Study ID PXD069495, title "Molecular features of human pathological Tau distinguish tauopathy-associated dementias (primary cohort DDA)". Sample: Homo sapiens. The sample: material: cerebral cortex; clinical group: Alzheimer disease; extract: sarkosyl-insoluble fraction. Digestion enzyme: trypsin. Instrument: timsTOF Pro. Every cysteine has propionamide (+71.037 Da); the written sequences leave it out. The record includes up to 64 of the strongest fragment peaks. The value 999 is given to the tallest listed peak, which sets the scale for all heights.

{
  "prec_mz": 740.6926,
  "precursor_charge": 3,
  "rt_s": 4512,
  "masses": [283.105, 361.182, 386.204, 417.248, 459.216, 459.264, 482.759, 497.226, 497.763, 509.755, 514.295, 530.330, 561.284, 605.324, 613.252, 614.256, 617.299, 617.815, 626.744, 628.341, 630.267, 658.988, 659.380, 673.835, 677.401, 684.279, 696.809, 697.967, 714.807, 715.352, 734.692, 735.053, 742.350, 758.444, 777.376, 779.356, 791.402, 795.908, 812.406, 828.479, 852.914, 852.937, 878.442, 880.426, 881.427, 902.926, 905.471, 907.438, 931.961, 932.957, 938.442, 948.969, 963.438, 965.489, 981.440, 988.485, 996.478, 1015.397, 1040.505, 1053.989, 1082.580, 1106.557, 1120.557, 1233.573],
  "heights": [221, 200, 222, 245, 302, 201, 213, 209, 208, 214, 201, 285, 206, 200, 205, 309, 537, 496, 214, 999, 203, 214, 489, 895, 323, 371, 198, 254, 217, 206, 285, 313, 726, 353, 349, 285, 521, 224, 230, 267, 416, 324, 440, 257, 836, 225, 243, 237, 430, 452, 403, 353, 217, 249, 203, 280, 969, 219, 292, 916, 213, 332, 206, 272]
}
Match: LDETGNLMISEGHFASETIR (90%)
Modified residues: none
Elemental formula: C94H150N26O34S
Calculated mass: 2219.0528 Da
Precursor mass error: +1.4 ppm
Explained intensity: 32%
Backbone bonds with an ion: 9 of 19
Protein: Spectrin alpha chain, non-erythrocytic 1 (SPTAN1, Q13813)
Position in protein: 102-121
Organism: Homo sapiens
Matched peaks:
- 386.20: internal TGNL
- 459.22: b4
- 605.32: y5
- 613.25: b6-NH3
- 617.30: y11++
- 630.27: b6
- 673.84: y12++
- 734.69: p-H2O+++
- 795.91: y14++
- 852.91: y15++
- 881.43: y16++
- 931.96: y17++
- 996.48: y18++
- 1053.99: y19++
- 1233.57: y11